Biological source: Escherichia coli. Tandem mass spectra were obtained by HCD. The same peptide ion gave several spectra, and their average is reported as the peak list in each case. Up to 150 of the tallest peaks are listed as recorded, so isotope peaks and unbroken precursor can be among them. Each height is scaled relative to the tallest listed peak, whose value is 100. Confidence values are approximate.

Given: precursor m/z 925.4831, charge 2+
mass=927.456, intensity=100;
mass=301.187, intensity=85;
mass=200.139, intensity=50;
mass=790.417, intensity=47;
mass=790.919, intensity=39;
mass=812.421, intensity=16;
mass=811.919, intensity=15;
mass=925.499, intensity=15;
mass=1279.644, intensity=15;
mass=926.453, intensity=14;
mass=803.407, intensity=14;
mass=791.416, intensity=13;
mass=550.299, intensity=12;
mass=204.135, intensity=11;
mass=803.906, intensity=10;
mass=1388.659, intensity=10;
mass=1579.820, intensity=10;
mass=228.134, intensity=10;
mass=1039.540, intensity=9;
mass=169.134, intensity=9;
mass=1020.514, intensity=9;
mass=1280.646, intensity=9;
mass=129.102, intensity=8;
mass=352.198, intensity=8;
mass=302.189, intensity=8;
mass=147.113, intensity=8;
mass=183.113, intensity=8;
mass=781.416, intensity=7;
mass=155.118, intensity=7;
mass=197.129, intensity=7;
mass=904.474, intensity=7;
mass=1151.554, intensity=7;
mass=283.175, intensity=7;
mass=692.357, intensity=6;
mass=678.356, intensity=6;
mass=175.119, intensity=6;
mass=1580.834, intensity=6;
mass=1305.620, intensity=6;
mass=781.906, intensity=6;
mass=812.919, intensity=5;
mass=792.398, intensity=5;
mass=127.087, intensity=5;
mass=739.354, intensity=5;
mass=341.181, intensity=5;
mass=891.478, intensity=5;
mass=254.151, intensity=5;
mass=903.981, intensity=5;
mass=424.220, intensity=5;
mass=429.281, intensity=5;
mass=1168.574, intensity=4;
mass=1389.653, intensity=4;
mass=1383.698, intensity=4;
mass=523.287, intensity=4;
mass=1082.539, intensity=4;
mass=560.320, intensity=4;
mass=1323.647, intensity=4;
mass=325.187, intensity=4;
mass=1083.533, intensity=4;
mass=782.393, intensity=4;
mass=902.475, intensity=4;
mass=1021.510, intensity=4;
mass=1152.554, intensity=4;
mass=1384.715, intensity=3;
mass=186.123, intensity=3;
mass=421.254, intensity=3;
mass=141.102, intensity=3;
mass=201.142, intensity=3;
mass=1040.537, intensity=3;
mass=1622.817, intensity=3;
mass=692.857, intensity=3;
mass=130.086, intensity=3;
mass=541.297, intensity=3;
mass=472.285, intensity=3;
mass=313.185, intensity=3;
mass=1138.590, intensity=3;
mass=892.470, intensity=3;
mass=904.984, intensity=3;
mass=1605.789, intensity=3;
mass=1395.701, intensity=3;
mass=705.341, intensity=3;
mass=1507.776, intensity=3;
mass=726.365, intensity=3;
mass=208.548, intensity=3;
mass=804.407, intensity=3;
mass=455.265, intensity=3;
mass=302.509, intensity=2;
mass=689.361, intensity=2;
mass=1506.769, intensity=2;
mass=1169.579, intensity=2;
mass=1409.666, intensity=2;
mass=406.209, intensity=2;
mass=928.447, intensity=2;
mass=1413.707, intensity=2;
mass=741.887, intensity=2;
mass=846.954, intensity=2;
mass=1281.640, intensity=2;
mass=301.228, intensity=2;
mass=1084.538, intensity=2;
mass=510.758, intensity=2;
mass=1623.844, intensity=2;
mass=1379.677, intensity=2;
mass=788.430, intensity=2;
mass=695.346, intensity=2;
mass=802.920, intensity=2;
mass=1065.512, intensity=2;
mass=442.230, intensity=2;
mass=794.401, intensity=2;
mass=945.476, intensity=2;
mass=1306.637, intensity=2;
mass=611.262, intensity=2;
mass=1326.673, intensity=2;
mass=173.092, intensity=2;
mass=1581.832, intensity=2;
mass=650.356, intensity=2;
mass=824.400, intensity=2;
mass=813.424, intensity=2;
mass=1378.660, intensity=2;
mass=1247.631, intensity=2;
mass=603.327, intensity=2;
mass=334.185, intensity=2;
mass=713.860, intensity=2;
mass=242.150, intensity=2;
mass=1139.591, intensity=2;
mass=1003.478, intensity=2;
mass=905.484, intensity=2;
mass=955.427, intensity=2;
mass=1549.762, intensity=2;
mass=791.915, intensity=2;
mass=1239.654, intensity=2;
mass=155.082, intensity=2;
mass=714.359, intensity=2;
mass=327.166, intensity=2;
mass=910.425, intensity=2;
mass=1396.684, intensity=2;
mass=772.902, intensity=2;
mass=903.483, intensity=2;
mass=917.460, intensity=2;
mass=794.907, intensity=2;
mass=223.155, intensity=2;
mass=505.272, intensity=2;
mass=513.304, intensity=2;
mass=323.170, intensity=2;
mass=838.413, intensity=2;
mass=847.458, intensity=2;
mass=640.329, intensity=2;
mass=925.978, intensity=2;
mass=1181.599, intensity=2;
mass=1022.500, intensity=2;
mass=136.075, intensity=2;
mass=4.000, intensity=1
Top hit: NIPVGS(carb)TVHNVEMKPGK
Est. probability: 99%
Mods: carbamylation on S6
Intensity explained: 36%
Backbone bonds with an ion: 14 of 16
Source protein: Large ribosomal subunit protein uL2 (rplB, P60422)
Position in protein: 134-150
Residues the ladder does not order: N1-I2, G5-S6
Annotated peaks: 129.102: y1-H2O, 130.086: y1-NH3, 147.113: y1, 186.123: y2-H2O, 200.139: a2, 201.142: a2 iso1, 204.135: y2, 228.134: b2, 254.151: internal PVG, 283.175: y3-H2O, 301.187: y3, 302.189: y3 iso1, 325.187: b3, 429.281: y4, 560.320: y5, 689.361: y6, 695.346: b7-NH3, 705.341: y13-NH3++, 713.860: y13++, 714.359: y13++ iso1, 788.430: y7, 794.401: b8-NH3, 802.920: y15-H2O++, 803.407: y15-NH3++, 803.906: y15-NH3++ iso1, 804.407: y15-NH3++ iso2, 811.919: y15++, 812.421: y15++ iso1, 812.919: y15++ iso2, 813.424: y15++ iso3, 902.475: y8, 903.483: y8 iso1, 1022.500: y9-NH3, 1039.540: y9, 1040.537: y9 iso1, 1138.590: y10, 1139.591: y10 iso1, 1239.654: y11, 1409.666: y13-NH3, 1507.776: y14-H2O, 1549.762: b14, 1605.789: y15-NH3, 1622.817: y15, 1623.844: y15 iso1